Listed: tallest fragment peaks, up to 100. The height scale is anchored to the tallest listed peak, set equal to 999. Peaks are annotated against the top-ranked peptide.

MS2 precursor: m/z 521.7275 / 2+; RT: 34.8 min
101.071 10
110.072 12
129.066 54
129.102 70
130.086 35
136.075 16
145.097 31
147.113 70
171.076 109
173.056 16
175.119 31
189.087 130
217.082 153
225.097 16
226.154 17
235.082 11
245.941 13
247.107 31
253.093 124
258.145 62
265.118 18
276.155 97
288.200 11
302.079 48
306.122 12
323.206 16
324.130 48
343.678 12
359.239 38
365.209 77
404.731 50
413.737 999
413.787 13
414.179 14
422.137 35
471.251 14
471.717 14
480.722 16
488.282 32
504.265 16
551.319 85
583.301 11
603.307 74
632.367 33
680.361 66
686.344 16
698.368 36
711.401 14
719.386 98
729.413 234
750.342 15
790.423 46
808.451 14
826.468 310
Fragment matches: [(175.119, "y1"), (288.200, "y2"), (359.239, "y3"), (488.282, "y4"), (603.307, "y5"), (750.342, "y6"), (471.251, "y4-NH3"), (686.344, "y6-CH4SO"), (422.137, "b3-H2O"), (265.118, "a2"), (136.075, "Imm-Y")]
Peptide matches: {"EYM(ox)DEALR": "strong, 90%"}
Elemental formula: C43H67N11O17S
Calculated mass: 1041.4437 Da
Bonds covered: 6 of 7
Order not fixed by the main ion series: E1-Y2

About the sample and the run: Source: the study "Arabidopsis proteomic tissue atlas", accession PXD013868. Organism of origin: Arabidopsis thaliana. Tissues homogenized, trypsin digested; full proteome fractionated by hydrophilic strong anion exchange (24 fractions), phosphopeptides IMAC-enriched and basic RP fractionated; native SEC (Superose 6, 80 fractions); DDA on Q Exactive HF. Recorded for this sample: strain: Columbia-0; genotype: wild type. Cleaved with trypsin. Setup: Q Exactive HF, HCD.